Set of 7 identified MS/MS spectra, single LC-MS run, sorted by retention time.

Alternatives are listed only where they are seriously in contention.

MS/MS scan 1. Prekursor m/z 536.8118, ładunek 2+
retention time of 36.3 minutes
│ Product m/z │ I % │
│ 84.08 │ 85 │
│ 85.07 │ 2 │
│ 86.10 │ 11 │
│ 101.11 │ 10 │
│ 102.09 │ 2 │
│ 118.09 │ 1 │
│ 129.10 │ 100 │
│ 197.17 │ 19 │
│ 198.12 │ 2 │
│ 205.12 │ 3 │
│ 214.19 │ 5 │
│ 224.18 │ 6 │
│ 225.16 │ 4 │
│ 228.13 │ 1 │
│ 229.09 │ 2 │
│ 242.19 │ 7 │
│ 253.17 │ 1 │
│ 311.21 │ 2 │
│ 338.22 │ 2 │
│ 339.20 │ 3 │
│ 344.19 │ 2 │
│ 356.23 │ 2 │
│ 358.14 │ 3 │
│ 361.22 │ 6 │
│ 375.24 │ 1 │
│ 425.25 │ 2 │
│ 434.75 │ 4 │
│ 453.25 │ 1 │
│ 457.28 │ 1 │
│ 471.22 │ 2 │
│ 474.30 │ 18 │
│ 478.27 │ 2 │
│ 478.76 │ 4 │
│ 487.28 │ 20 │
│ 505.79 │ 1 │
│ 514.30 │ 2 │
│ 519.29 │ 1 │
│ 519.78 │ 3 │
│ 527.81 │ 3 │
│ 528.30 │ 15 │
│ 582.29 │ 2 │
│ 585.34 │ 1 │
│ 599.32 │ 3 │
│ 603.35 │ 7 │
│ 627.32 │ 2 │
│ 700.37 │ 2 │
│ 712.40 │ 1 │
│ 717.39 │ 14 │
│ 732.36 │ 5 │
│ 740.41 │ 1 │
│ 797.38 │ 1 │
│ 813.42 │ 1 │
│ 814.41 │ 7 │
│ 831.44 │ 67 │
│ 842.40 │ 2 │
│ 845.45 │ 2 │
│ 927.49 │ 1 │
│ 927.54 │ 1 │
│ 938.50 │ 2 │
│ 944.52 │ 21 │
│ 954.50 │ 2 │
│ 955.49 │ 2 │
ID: KINNEIRSV
Chance of being right: 0.99
Assignments:
immonium K-NH3	84.08
y7	831.44
y8	944.52
y4	474.30
p-NH3²⁺	528.30
y6	717.39
immonium L/I	86.10
a1	101.11
y7-NH3	814.41
y5	603.35
b2	242.19
y3	361.22
b2-H2O	224.18
a2	214.19
b7²⁺	434.75
b2-NH3	225.16
p-H2O²⁺	527.81
int NNE	358.14
y2	205.12
b3-NH3	339.20
b5	599.32
b5-NH3	582.29
b3-H2O	338.22
y3-NH3	344.19
int NN	229.09
b3	356.23
y6-NH3	700.37
int INNE	471.22
b8²⁺	478.27
b4-NH3	453.25
y8-NH3	927.49
y4-NH3	457.28
b6	712.40
y5-H2O	585.34
y7-H2O	813.42
int IN	228.13
y1	118.09

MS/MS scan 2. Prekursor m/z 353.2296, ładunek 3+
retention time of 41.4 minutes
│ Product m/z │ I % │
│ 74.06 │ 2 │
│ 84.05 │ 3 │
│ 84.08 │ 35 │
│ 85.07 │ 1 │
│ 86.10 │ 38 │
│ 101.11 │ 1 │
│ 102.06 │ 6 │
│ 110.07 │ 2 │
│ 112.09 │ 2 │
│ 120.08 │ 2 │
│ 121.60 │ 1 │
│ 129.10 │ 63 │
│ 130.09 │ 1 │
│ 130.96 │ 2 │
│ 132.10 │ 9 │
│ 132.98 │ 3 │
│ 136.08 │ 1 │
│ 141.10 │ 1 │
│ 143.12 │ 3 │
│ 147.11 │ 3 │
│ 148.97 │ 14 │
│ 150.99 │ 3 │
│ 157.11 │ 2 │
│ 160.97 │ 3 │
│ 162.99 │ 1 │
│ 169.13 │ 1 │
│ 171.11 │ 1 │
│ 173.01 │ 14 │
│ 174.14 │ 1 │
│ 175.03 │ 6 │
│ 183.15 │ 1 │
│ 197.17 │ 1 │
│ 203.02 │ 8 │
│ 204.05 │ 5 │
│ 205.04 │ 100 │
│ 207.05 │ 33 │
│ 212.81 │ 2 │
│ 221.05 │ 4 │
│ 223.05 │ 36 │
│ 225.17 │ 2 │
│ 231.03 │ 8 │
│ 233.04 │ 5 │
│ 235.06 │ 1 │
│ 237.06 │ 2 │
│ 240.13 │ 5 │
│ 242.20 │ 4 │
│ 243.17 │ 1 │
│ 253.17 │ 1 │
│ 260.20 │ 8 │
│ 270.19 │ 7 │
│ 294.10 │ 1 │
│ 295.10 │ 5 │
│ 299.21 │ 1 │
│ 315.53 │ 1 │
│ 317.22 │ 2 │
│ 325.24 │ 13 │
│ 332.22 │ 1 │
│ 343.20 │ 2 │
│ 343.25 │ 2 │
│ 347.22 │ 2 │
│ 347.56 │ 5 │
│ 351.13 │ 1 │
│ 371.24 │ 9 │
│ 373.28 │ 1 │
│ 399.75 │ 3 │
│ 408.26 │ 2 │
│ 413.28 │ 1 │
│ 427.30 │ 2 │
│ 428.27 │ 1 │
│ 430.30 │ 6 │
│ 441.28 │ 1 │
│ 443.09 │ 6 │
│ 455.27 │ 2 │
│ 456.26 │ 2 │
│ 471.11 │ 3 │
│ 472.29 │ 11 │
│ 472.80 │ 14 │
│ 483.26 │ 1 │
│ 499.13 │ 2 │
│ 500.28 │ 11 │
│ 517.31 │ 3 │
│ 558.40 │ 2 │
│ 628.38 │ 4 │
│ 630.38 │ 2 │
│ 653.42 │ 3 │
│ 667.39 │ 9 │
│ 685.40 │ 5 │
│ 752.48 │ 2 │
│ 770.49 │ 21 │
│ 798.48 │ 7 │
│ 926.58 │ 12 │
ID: RITEKGLKL
Chance of being right: 0.99
Assignments:
immonium L/I	86.10
immonium K-NH3	84.08
y7-H2O	770.49
b8	926.58
b4	500.28
a4	472.29
y1	132.10
b3	371.24
b6-H2O	667.39
y2	260.20
b2	270.19
b7	798.48
y4	430.30
immonium E	102.06
b6	685.40
p-NH3³⁺	347.56
b5	628.38
a2	242.20
immonium E-H2O	84.05
b7²⁺	399.75
y5	558.40
immonium T	74.06
b6²⁺	343.20
p-H2O³⁺	347.22
a3	343.25
immonium R-NH3	112.09
int KGLK	427.30
y3	373.28
immonium K	101.11
b4-NH3	483.26
y2-NH3	243.17
b2-NH3	253.17
int KGL	299.21
y4-NH3	413.28

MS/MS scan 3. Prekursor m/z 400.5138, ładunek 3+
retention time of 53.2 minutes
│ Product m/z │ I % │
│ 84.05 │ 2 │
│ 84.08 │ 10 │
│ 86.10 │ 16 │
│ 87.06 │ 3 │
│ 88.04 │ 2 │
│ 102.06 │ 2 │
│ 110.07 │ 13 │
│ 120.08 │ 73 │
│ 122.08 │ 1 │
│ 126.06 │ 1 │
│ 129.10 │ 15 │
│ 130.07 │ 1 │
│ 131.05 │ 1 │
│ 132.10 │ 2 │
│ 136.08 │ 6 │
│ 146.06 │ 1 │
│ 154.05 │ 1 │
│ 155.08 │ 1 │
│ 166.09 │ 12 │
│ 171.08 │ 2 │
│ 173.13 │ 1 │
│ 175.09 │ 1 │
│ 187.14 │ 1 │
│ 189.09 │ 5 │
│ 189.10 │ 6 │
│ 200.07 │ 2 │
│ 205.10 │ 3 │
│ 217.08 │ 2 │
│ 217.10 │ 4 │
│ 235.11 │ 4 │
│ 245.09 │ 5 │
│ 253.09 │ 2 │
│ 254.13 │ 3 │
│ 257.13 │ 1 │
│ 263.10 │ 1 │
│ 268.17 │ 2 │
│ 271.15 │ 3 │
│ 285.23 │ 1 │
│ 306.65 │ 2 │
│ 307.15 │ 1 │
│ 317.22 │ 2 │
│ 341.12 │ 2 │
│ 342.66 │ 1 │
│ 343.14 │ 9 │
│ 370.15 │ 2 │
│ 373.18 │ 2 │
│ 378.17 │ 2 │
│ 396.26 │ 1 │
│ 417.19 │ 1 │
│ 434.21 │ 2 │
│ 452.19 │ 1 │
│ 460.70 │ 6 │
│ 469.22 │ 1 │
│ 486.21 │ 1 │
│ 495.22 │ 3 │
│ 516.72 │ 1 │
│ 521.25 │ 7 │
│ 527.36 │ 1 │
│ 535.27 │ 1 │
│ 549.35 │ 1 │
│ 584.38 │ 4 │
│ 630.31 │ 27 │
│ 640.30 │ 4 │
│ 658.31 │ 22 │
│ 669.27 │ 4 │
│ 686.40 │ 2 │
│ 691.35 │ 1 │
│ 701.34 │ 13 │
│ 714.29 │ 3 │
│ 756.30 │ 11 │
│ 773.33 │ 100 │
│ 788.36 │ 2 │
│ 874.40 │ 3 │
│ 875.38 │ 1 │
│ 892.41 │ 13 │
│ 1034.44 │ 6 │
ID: NRYSHDFNF
Chance of being right: 0.99
Assignments:
b6	773.33
immonium F	120.08
a5	630.31
b5	658.31
immonium H	110.07
y1	166.09
b6-NH3	756.30
b4	521.25
b8	1034.44
b7²⁺	460.70
immonium Y	136.08
b5-H2O	640.30
a1	87.06
b2	271.15
b2-NH3	254.13
b3	434.21
b6-H2O²⁺	378.17
int HD	253.09
immonium D	88.04
y2-NH3	263.10
b3-NH3	417.19
b7-NH3²⁺	452.19

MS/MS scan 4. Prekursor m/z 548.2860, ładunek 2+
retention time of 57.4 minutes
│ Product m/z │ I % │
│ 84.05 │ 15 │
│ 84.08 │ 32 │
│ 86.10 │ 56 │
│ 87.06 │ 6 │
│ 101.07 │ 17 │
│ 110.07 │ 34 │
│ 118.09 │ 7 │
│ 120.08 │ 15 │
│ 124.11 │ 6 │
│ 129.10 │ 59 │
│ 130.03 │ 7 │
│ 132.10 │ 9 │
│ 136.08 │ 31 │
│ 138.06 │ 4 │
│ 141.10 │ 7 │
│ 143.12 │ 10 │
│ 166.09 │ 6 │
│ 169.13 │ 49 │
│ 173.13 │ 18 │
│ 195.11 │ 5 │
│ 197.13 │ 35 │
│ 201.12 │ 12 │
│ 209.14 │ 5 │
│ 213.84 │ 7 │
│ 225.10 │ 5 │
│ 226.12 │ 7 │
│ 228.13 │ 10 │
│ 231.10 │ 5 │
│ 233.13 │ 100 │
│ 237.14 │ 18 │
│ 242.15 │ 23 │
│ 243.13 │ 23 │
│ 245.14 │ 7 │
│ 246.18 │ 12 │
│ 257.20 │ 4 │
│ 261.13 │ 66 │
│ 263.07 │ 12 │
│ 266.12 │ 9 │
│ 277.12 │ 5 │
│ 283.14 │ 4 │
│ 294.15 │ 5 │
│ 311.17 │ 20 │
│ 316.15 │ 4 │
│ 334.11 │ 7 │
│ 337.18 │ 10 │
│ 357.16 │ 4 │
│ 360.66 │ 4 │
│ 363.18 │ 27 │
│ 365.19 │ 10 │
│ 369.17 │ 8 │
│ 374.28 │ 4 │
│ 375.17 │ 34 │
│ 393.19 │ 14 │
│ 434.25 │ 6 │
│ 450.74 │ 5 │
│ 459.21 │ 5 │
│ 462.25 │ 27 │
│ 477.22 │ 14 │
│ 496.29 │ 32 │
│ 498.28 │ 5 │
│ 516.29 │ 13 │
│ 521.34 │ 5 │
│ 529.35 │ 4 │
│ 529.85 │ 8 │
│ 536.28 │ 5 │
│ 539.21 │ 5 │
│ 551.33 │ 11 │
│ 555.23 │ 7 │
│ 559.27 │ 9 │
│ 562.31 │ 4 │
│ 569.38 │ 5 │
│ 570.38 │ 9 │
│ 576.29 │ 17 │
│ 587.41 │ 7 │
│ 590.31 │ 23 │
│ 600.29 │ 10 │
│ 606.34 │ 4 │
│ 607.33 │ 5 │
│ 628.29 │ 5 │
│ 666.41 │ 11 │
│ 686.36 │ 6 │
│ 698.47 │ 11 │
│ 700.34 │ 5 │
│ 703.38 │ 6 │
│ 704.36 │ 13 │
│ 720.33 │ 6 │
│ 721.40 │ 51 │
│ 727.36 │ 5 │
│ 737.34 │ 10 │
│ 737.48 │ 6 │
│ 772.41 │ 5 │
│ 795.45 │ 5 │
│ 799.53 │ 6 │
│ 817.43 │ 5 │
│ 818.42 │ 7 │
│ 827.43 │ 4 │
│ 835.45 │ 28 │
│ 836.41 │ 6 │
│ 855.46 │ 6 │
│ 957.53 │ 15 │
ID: M[+15.9949]LNPQHVQL
Chance of being right: 0.99
Assignments:
a2	233.13
b2	261.13
immonium L/I	86.10
y6	721.40
b2-CH4SO	197.13
b3	375.17
immonium H	110.07
y4	496.29
y7	835.45
int PQHV	462.25
int PQH	363.18
int PQHVQ	590.31
y2-H2O	242.15
y2-NH3	243.13
b3-CH4SO	311.17
immonium Q	101.07
immonium Q-NH3	84.05
int NPQH	477.22
int QHV	365.19
b5	600.29
b6	737.34
y1	132.10
b6²⁺	369.17
y7-NH3	818.42
immonium N	87.06
b7	836.41
y5-NH3	607.33
b7-CH4SO	772.41
b5-CH4SO	536.28
b6-NH3²⁺	360.66
b3-H2O	357.16

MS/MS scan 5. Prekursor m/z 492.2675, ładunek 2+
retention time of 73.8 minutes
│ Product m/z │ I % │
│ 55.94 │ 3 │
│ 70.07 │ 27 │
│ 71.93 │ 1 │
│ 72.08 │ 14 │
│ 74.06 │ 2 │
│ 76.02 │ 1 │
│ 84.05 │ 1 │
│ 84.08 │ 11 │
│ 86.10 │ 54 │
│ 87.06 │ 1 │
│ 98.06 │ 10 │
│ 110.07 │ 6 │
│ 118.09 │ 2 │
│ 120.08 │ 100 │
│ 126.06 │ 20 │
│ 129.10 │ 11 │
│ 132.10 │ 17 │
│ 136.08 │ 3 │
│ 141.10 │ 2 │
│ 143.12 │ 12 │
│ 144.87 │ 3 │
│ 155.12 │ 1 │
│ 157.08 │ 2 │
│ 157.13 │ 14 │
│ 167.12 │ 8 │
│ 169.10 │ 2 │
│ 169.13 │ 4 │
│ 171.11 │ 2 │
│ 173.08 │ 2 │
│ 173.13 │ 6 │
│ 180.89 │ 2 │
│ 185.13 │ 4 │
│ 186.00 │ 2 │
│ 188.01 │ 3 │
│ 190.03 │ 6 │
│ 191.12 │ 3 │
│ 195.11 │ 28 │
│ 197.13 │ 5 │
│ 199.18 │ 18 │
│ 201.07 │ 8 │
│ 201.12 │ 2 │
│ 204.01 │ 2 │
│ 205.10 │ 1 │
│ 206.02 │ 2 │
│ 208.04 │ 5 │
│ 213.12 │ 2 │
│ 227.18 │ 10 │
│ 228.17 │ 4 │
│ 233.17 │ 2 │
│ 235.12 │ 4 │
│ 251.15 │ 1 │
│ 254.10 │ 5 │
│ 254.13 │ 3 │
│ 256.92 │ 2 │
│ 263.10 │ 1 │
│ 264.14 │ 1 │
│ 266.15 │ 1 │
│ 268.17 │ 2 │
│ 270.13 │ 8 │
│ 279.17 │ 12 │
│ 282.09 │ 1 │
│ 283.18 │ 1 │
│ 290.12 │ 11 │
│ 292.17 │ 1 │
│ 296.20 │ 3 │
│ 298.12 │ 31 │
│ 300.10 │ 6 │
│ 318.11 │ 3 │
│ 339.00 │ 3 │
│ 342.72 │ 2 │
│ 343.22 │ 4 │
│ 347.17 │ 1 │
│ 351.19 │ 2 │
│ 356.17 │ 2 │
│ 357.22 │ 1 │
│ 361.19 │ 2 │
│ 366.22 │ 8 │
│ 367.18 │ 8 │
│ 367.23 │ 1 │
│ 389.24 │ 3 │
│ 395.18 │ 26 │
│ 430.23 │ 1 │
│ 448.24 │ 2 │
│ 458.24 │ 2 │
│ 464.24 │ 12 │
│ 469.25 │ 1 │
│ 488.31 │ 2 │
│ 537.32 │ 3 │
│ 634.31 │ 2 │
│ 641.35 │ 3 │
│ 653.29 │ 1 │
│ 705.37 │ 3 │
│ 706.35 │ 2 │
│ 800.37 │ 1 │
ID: KM[+15.9949]ASSLAFL
Chance of being right: 0.85
Assignments:
immonium F	120.08
immonium L/I	86.10
y1	132.10
y2	279.17
immonium K-NH3	84.08
b7	705.37
b6	634.31
b3-CH4SO	283.18
b3	347.17

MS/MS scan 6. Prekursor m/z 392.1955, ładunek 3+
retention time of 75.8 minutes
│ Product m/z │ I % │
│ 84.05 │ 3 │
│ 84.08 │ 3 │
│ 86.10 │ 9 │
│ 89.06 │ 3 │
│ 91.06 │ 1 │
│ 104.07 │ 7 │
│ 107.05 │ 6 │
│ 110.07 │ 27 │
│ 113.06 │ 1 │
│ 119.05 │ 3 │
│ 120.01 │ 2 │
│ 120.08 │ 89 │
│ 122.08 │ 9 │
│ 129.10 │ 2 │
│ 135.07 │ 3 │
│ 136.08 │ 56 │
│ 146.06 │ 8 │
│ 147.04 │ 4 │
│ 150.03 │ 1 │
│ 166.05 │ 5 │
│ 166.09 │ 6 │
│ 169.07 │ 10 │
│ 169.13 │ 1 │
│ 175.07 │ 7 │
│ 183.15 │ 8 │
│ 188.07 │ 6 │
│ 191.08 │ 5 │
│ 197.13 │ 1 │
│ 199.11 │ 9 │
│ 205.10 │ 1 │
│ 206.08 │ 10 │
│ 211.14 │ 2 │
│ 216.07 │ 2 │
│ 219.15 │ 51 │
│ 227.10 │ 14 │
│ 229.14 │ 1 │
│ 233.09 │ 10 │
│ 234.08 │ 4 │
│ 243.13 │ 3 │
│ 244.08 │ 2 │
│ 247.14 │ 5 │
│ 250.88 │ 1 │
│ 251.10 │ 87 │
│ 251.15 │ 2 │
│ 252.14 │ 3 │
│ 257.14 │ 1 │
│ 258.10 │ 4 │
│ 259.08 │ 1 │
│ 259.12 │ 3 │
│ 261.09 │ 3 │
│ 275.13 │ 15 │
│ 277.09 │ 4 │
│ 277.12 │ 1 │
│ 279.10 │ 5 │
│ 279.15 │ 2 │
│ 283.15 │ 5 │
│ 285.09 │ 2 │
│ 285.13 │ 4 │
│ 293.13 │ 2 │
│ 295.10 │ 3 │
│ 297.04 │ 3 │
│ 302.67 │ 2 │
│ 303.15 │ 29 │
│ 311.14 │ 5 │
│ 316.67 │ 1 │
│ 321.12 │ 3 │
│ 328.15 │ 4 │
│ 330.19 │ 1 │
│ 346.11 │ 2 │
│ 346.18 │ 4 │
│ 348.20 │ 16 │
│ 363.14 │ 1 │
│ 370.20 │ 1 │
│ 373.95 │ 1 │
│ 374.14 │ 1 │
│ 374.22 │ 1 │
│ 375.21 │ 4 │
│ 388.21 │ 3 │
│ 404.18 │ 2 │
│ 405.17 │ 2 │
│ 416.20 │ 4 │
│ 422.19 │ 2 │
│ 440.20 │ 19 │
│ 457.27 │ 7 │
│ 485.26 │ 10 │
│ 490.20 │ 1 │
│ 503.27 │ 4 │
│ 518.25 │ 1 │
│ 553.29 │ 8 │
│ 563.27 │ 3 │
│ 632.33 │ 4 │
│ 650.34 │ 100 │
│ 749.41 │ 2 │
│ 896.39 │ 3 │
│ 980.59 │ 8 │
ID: DYFVPLHHF
Chance of being right: 0.99
Assignments:
y5	650.34
immonium F	120.08
a2	251.10
immonium Y	136.08
int FV-CO	219.15
y2	303.15
immonium H	110.07
y3	440.20
int PLH	348.20
int HH	275.13
int PLHH	485.26
immonium L/I	86.10
y4	553.29
int PL-CO	183.15
y1	166.09
int YF-CO	283.15
int FV	247.14
int YF	311.14
b2	279.10
y2-H2O	285.13
y6²⁺	375.21
int LHH	388.21
b2-H2O	261.09
int PL	211.14
y3-H2O	422.19
y6	749.41
int LH	251.15
int VP	197.13
int VP-CO	169.13

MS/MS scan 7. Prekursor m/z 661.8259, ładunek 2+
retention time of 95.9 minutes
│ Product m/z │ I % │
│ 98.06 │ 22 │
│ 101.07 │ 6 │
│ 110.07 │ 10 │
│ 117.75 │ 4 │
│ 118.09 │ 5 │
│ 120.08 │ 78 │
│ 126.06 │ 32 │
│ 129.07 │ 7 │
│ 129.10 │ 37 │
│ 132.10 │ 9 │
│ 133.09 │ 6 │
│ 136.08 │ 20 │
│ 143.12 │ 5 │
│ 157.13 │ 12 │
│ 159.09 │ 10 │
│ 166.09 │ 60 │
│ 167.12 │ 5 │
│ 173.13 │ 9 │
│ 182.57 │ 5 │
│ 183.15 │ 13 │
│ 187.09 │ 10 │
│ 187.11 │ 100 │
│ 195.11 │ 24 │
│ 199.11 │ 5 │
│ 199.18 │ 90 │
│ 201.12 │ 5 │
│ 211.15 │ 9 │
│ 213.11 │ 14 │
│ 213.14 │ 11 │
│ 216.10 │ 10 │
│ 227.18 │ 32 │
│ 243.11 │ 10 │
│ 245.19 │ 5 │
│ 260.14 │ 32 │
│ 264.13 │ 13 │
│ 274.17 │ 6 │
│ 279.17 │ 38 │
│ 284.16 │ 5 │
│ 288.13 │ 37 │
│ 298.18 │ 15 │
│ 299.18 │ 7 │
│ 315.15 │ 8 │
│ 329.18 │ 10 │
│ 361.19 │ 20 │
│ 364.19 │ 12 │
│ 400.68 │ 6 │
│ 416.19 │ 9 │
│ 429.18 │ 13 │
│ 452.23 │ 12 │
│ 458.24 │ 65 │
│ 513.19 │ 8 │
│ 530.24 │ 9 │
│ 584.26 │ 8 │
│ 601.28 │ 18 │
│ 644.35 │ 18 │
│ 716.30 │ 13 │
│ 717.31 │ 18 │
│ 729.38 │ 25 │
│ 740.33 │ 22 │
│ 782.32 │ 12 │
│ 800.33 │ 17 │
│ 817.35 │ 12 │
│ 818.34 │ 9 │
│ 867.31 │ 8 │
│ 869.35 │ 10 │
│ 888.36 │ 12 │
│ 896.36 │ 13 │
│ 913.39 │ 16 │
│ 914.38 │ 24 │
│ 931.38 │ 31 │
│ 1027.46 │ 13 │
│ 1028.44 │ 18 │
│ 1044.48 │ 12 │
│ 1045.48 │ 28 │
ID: TWQNADTNLLF
Chance of being right: 0.99
Assignments:
immonium F	120.08
y1	166.09
y2	279.17
b2	288.13
a2	260.14
b8	931.38
b5	601.28
b7-NH3	800.33
b8-H2O	913.39
b9-NH3	1027.46
b6	716.30
b7	817.35
b9	1044.48
int TNL	329.18
immonium W	159.09
b3	416.19
b4	530.24
immonium Q	101.07

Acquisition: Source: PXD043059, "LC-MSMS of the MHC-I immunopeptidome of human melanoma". The sample is from Homo sapiens. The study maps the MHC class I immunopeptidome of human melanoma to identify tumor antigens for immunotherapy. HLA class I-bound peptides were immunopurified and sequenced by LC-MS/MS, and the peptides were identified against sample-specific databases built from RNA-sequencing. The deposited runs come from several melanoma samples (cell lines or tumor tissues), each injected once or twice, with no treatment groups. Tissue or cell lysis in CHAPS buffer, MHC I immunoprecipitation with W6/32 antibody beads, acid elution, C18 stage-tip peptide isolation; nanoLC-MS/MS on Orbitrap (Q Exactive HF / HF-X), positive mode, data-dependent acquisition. Recorded for this sample: extract: MHC class I immunoprecipitated peptides. The peptides under study were measured in the absence of a protease digestion step.